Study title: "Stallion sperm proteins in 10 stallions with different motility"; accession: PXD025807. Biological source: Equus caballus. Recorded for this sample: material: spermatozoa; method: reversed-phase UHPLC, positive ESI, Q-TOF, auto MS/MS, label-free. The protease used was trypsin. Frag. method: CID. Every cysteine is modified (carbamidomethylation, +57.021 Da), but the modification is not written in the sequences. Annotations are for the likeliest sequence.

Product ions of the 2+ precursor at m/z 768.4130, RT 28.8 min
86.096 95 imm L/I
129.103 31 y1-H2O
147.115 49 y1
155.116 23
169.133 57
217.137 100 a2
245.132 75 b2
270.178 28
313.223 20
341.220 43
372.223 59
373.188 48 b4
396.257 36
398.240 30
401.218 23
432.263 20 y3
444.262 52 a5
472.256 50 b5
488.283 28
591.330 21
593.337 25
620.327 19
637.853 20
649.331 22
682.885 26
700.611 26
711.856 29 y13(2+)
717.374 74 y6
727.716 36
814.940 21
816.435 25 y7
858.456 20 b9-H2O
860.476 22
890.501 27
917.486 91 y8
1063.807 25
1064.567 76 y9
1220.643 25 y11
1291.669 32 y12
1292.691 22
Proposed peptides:
1. LMAGVFTVGPMWVK | confident, 99%
Mods: none | Formula: C73H114N16O16S2 | Mass error: +4.8 ppm | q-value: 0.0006 | Source protein: Testis expressed 101 (TEX101, F7CM64)